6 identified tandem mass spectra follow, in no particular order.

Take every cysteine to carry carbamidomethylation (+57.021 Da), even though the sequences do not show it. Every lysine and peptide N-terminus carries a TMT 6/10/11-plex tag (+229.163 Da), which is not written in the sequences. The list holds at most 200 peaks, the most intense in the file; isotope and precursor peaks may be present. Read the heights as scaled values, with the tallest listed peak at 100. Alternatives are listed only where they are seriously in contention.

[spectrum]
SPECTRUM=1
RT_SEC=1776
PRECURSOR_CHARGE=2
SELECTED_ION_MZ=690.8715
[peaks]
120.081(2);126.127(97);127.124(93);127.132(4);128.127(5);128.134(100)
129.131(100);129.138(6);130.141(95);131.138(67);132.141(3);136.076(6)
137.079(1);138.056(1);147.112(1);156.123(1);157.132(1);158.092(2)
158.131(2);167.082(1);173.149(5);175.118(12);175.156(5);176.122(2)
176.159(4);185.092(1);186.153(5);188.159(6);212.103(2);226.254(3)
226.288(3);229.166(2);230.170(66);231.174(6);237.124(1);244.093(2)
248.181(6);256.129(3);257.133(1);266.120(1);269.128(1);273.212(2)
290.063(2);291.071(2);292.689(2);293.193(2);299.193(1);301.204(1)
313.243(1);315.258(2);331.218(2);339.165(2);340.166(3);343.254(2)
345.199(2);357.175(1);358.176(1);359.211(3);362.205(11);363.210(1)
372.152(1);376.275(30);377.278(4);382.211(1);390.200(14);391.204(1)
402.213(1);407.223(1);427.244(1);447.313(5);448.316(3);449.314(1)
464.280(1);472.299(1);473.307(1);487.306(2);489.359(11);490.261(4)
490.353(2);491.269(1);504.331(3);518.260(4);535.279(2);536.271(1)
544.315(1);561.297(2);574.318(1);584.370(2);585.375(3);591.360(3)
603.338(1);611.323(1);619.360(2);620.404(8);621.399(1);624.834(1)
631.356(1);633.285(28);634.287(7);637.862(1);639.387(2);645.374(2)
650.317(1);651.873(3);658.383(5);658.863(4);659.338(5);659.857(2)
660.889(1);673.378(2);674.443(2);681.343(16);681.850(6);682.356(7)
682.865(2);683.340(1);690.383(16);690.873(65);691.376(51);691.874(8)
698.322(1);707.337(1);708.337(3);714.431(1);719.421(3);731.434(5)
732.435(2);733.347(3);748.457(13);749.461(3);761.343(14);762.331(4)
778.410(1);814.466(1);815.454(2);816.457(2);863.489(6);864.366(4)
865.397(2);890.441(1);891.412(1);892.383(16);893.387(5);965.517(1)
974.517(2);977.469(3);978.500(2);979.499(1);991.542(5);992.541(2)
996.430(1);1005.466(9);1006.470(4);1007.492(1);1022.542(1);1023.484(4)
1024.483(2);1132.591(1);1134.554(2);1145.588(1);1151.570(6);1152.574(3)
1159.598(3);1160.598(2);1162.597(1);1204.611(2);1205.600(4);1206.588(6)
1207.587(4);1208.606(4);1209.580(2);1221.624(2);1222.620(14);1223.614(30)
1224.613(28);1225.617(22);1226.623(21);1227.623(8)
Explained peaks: 126.127 reporter, 127.124 reporter, 127.132 reporter, 128.127 reporter, 128.134 reporter, 129.131 reporter, 129.138 reporter, 130.141 reporter, 131.138 reporter, 132.141 reporter isotope, 230.170 intact tag, 231.174 intact tag isotope, 362.205 a1, 363.210 a1 isotope, 372.152 internal QDQ, 376.275 y1, 377.278 y1 isotope, 390.200 b1, 391.204 b1 isotope, 489.359 y2, 490.261 a2, 491.269 a2 isotope, 518.260 b2, 620.404 y3, 633.285 b3, 634.287 b3 isotope, 682.356 parent-NH3^2+, 690.873 parent^2+, 691.376 parent^2+ isotope, 691.874 parent^2+ 2nd isotope, 731.434 y4-NH3, 732.435 y4-NH3 isotope, 733.347 a4, 748.457 y4, 749.461 y4 isotope, 761.343 b4, 863.489 y5, 892.383 b5, 893.387 b5 isotope, 974.517 y6-NH3, 977.469 a6, 991.542 y6, 992.541 y6 isotope, 1005.466 b6, 1006.470 b6 isotope
Proposed sequence: CQDQMLK - 0.99
Intensity explained: 69%
Bond coverage: 6 of 6
From protein: PHD finger protein 21A (PHF21A, Q96BD5)
Residues the ladder does not order: none

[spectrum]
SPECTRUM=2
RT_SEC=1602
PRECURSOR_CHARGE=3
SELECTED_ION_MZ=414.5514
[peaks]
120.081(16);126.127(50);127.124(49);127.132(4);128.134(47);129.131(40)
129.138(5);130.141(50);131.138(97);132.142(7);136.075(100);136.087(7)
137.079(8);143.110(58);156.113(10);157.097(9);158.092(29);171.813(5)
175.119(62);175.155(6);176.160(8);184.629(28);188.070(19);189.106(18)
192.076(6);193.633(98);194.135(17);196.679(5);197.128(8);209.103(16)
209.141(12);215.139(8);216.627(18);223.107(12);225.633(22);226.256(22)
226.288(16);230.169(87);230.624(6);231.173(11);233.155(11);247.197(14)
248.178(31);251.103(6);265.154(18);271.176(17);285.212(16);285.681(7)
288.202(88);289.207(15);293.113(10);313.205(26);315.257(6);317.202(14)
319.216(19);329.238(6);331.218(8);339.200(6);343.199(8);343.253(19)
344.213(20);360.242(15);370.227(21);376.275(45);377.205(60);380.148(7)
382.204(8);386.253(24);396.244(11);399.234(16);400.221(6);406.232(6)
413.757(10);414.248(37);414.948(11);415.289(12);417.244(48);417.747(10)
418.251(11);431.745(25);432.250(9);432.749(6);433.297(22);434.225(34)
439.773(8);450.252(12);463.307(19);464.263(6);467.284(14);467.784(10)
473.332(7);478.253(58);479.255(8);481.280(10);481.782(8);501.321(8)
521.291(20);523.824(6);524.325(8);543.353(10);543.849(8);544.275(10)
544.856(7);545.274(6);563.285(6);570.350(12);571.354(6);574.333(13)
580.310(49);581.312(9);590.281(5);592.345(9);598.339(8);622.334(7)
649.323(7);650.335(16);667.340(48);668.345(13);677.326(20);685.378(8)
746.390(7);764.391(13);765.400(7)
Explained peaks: 126.127 reporter, 127.124 reporter, 127.132 reporter, 128.134 reporter, 129.131 reporter, 129.138 reporter, 130.141 reporter, 131.138 reporter, 132.142 reporter isotope, 136.075 immonium Y, 137.079 immonium Y isotope, 158.092 y1-NH3, 175.119 y1, 230.169 intact tag, 231.173 intact tag isotope, 271.176 y2-NH3, 288.202 y2, 289.207 y2 isotope, 377.205 b1, 399.234 y3-H2O, 400.221 y3-NH3, 417.244 y3, 418.251 y3 isotope, 450.252 a2, 478.253 b2, 479.255 b2 isotope, 563.285 y4-NH3, 580.310 y4, 581.312 y4 isotope, 590.281 internal PSYEI, 598.339 b4-CH4SO, 649.323 y5-H2O, 667.340 y5, 668.345 y5 isotope, 746.390 y6-H2O, 764.391 y6, 765.400 y6 isotope
Proposed sequence: M(ox)TPSYEIR - 0.99
Intensity explained: 48%
Bond coverage: 7 of 7
From protein: ATP-dependent RNA helicase A (DHX9, Q08211)
Residues the ladder does not order: none

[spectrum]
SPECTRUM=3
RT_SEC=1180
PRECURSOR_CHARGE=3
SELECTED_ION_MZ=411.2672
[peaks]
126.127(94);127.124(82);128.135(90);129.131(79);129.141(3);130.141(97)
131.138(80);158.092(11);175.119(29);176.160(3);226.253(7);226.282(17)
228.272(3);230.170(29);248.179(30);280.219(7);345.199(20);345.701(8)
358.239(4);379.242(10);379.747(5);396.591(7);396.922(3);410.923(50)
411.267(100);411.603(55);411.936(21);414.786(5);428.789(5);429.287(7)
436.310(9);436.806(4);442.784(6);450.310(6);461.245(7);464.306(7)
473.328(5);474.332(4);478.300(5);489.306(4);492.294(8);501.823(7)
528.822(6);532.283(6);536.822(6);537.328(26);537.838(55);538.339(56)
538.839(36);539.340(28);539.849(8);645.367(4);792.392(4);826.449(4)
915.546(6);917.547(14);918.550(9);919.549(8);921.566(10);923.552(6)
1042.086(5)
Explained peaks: 126.127 reporter, 127.124 reporter, 128.135 reporter, 129.131 reporter, 129.141 reporter, 130.141 reporter, 131.138 reporter, 158.092 y1-NH3, 175.119 y1, 230.170 intact tag, 411.267 parent^3+, 411.603 parent^3+ isotope, 411.936 parent^3+ 2nd isotope, 414.786 b4^2+, 450.310 b5^2+, 461.245 y5, 532.283 y6, 645.367 y7
Proposed sequence: KLAGATGR - 0.90
Intensity explained: 60%
Bond coverage: 6 of 7
From protein: Peroxisomal 2,4-dienoyl-CoA reductase [(3E)-enoyl-CoA-producing] (DECR2, Q9NUI1)
Residues the ladder does not order: T6-G7

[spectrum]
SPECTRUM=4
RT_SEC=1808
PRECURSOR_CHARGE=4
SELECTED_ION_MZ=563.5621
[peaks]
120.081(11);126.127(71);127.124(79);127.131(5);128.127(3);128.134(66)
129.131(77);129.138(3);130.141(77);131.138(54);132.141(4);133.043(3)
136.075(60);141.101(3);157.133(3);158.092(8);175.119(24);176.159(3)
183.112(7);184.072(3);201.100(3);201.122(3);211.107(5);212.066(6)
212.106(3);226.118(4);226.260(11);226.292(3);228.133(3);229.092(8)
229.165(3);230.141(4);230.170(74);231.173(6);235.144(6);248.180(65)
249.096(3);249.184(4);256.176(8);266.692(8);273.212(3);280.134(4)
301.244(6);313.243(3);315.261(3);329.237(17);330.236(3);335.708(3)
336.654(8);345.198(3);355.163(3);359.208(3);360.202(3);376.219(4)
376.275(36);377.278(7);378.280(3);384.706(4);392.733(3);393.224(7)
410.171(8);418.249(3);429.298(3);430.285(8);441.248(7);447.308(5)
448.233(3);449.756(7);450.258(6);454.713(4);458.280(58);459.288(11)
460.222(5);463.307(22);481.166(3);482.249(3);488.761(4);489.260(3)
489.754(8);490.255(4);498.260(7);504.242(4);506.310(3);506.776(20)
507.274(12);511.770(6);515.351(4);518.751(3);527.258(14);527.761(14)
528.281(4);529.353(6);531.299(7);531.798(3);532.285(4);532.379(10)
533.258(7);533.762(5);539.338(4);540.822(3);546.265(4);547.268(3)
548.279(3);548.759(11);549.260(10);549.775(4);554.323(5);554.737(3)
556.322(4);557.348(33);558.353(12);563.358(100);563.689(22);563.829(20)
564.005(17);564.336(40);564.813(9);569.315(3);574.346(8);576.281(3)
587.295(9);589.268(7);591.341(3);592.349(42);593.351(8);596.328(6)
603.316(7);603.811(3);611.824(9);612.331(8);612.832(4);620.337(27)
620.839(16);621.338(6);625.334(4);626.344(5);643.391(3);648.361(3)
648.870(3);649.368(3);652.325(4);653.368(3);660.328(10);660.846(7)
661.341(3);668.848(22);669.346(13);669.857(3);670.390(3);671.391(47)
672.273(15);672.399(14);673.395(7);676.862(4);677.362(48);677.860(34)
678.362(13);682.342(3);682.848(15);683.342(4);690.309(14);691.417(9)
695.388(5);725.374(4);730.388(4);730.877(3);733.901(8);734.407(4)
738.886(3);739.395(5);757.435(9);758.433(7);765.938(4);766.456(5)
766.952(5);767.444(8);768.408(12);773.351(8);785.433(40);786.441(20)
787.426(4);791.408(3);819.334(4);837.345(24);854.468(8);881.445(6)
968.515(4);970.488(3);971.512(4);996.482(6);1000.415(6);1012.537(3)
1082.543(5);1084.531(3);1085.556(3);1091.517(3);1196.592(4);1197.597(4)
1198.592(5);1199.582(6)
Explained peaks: 126.127 reporter, 127.124 reporter, 127.131 reporter, 128.127 reporter, 128.134 reporter, 129.131 reporter, 129.138 reporter, 130.141 reporter, 131.138 reporter, 132.141 reporter isotope, 230.170 intact tag, 231.173 intact tag isotope, 266.692 y2^2+, 301.244 a1, 329.237 b1, 376.275 y1, 377.278 y1 isotope, 378.280 y1 2nd isotope, 392.733 y4^2+, 430.285 a2, 449.756 y5^2+, 450.258 y5^2+ isotope, 458.280 b2, 459.288 b2 isotope, 498.260 y6-NH3^2+, 506.776 y6^2+, 507.274 y6^2+ isotope, 515.351 y2-NH3, 529.353 a3, 532.379 y2, 539.338 b3-H2O, 557.348 b3, 558.353 b3 isotope, 611.824 y8-NH3^2+, 612.331 y8-NH3^2+ isotope, 612.832 y8-NH3^2+ 2nd isotope, 620.337 y8^2+, 620.839 y8^2+ isotope, 621.338 y8^2+ 2nd isotope, 668.848 y9-NH3^2+, 669.346 y9-NH3^2+ isotope, 671.391 b4, 672.399 b4 isotope, 677.362 y9^2+, 677.860 y9^2+ isotope, 678.362 y9^2+ 2nd isotope, 733.901 y10^2+, 734.407 y10^2+ isotope, 757.435 a5, 758.433 a5 isotope, 766.456 y4-H2O, 768.408 b5-NH3, 785.433 b5, 786.441 b5 isotope, 1012.537 y6
Proposed sequence: VEVNNLNNLNNHDRK - 0.99
Intensity explained: 51%
Bond coverage: 12 of 14
From protein: Eukaryotic translation initiation factor 4E-binding protein 2 (EIF4EBP2, Q13542)
Residues the ladder does not order: N8-L9, H12-D13

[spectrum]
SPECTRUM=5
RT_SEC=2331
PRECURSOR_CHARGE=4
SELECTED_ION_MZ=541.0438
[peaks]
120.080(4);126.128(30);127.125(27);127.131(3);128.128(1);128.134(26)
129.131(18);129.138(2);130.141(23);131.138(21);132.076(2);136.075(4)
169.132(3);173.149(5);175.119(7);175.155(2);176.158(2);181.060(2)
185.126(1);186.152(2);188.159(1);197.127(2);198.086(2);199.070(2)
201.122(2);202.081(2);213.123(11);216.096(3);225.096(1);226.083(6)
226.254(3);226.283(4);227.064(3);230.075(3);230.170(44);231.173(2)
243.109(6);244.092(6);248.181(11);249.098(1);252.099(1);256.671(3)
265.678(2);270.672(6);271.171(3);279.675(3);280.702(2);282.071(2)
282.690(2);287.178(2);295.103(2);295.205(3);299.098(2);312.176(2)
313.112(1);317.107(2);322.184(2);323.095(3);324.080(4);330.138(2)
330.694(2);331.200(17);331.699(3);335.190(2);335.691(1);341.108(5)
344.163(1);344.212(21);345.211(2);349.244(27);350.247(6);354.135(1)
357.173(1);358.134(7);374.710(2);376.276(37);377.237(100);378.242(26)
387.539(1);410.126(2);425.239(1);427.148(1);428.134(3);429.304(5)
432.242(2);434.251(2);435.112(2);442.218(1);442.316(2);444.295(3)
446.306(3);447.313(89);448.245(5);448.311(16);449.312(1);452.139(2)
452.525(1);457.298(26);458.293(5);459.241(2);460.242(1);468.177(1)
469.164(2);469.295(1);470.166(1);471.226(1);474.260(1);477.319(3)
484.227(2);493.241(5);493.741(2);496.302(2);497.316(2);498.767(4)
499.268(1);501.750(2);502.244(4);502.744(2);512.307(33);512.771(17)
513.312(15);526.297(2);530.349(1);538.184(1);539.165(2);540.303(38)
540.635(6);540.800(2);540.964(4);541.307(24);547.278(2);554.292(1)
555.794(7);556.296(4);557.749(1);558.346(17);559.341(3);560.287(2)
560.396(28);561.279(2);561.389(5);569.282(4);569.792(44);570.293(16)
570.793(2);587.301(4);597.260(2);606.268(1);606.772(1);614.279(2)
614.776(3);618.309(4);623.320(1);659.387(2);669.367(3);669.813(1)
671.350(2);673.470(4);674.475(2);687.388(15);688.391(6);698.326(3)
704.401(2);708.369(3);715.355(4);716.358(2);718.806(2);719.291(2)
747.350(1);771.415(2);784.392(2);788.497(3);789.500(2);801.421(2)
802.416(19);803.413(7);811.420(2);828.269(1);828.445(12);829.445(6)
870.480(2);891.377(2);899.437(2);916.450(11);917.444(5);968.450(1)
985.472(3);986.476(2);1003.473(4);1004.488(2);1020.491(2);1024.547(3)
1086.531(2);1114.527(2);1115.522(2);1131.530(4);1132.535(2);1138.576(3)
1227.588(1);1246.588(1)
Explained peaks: 126.128 reporter, 127.125 reporter, 127.131 reporter, 128.128 reporter, 128.134 reporter, 129.131 reporter, 129.138 reporter, 130.141 reporter, 131.138 reporter, 230.170 intact tag, 231.173 intact tag isotope, 280.702 y3^2+, 299.098 internal DNS-H2O, 317.107 internal DNS, 330.138 internal NSQ, 344.212 b1, 358.134 internal NQD, 376.276 y1, 429.304 a2, 447.313 y2, 457.298 b2, 530.349 a3, 558.346 b3, 560.396 y3, 659.387 a4, 669.367 b4-H2O, 673.470 y4, 674.475 y4 isotope, 687.388 b4, 688.391 b4 isotope, 784.392 b5-H2O, 788.497 y5, 789.500 y5 isotope, 802.416 b5, 803.413 b5 isotope, 899.437 b6-NH3, 916.450 b6, 985.472 b7-H2O, 986.476 b7-H2O isotope, 1003.473 b7, 1114.527 b8-NH3, 1115.522 b8-NH3 isotope, 1131.530 b8, 1132.535 b8 isotope, 1227.588 b9-H2O
Proposed sequence: NLTEDNSQNQDLIAK - 0.99
Intensity explained: 41%
Bond coverage: 13 of 14
From protein: Ataxin-10 (ATXN10, Q9UBB4)
Residues the ladder does not order: N9-Q10

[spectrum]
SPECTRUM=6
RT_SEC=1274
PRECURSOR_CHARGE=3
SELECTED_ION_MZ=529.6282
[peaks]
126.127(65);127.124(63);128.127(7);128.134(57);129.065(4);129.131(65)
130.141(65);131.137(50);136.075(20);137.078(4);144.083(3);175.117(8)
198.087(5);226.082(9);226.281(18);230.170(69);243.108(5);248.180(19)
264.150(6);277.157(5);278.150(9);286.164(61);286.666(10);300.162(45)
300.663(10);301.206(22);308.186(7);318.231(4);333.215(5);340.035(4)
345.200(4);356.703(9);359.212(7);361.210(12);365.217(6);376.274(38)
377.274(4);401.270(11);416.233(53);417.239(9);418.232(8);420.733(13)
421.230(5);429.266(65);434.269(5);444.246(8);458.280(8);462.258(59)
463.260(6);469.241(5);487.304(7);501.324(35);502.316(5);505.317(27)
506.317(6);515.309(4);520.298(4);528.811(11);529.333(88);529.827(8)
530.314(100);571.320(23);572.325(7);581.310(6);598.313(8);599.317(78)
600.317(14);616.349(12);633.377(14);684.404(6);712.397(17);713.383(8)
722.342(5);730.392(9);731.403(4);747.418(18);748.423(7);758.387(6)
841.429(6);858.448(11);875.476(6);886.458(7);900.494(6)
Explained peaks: 126.127 reporter, 127.124 reporter, 128.127 reporter, 128.134 reporter, 129.131 reporter, 130.141 reporter, 131.137 reporter, 230.170 intact tag, 243.108 internal QN, 300.162 b3^2+, 300.663 b3^2+ isotope, 308.186 y3-H2O^2+, 333.215 a1, 356.703 b4^2+, 361.210 b1, 376.274 y1, 420.733 b5^2+, 444.246 b2-H2O, 462.258 b2, 463.260 b2 isotope, 469.241 b6-NH3^2+, 487.304 y2-H2O, 505.317 y2, 506.317 y2 isotope, 571.320 a3, 572.325 a3 isotope, 581.310 b3-H2O, 599.317 b3, 600.317 b3 isotope, 616.349 y3-NH3, 633.377 y3, 684.404 a4, 712.397 b4, 730.392 y4-NH3, 747.418 y4, 748.423 y4 isotope, 858.448 y5-NH3, 875.476 y5
Proposed sequence: MTHLQNQEK - 0.99
Intensity explained: 57%
Bond coverage: 8 of 8
From protein: Pericentrin (PCNT, O95613)
Residues the ladder does not order: none

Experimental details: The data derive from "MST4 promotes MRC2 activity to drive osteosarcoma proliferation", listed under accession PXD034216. The biological source of the sample is Homo sapiens. The sample: strain: SaOS-2; material: osteosarcoma cells; tmt mix: MST4 overexpression and empty vector control, three replicates each. Enzyme used for proteolysis: trypsin. Peptides were fragmented with HCD and the spectra were recorded on Orbitrap Fusion.